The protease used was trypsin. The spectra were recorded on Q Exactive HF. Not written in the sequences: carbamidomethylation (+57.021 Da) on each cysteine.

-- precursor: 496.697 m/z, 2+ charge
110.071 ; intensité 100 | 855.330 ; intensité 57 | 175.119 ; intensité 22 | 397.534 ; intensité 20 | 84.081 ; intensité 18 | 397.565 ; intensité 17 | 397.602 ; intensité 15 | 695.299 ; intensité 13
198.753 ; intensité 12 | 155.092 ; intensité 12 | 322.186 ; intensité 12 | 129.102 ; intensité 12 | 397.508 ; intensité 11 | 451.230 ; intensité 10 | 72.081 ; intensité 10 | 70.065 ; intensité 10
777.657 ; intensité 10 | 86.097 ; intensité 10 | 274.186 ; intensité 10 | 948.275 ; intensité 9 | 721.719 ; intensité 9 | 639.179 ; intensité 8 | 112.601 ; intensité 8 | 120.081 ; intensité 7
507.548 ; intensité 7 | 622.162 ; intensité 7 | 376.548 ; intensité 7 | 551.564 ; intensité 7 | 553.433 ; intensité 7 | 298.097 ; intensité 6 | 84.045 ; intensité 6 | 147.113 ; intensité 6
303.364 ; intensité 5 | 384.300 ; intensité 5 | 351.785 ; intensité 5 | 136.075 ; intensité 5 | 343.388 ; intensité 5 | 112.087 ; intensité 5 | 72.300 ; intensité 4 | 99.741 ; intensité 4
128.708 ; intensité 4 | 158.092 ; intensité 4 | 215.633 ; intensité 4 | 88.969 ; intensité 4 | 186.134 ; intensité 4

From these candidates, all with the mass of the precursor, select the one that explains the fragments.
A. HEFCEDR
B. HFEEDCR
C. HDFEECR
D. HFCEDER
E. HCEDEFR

E.

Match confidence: 99%
Assigned peaks: 84.045 [Imm-E-H2O]; 110.071 [Imm-H]; 112.087 [Imm-R-NH3]; 120.081 [Imm-F]; 158.092 [y1-NH3]; 175.119 [y1]; 298.097 [b2]; 322.186 [y2]; 451.230 [y3]; 695.299 [y5]; 855.330 [y6]